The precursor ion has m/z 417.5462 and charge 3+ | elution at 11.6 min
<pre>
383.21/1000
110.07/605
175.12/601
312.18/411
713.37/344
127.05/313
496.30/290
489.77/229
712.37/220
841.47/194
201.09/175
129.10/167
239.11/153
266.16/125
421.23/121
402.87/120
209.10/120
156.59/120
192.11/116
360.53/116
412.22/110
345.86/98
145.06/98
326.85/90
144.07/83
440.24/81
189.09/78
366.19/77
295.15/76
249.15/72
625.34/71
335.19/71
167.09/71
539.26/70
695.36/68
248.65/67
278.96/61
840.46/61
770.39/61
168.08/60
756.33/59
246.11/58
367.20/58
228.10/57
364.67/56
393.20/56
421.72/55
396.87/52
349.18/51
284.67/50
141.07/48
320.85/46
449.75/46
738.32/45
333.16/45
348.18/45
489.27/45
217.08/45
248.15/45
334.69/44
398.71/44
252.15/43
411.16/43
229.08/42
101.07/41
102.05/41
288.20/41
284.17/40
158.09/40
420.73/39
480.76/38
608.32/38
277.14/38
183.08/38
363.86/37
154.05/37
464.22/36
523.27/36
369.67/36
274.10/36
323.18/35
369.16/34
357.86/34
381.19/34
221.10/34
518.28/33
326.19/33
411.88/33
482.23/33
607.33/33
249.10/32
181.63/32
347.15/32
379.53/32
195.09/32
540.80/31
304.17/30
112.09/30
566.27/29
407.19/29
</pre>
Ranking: {"[Carbamidomethyl]-DTHKSEIAHR": "about even, 55%", "D[Carbamidomethyl]THKSEIAHR": "less likely, 15%", "none of these": "less likely, 30%"}
The peaks do not settle the modification site.
Observed mass: 1249.617 Da
Annotation, assuming the first: {"y1": 175.12, "y2": 312.18, "y2 2+": 156.59, "y3": 383.21, "y3 2+": 192.11, "y4": 496.30, "y4 2+": 248.65, "y5": 625.34, "y6": 712.37, "y7": 840.46, "y7 2+": 420.73, "y8 2+": 489.27, "b2": 274.10, "b3": 411.16, "b4": 539.26, "y1-NH3": 158.09, "y2-NH3": 295.15, "y3-NH3": 366.19, "y5-H2O": 607.33, "y5-NH3": 608.32, "y5-H2O 2+": 304.17, "y6-NH3 2+": 348.18, "b6-H2O 2+": 369.16, "a1": 145.06, "a2": 246.11, "int(SE-CO)": 189.09, "int(AH)": 209.10, "int(SE)": 217.08, "int(TH-H2O)": 221.10, "int(TH)": 239.11, "int(HK)": 266.16, "int(HKSE)": 482.23, "Imm-E": 102.05, "Imm-H": 110.07, "Imm-R-NH3": 112.09}

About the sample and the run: This sample is of Mus musculus origin. Sample conditions: material: keratinocytes; genotype: Cre-inducible TurboID-MAP3K1 transgenic. The peptides result from digestion with trypsin. The instrument in this experiment was Orbitrap Eclipse; ions were fragmented by HCD.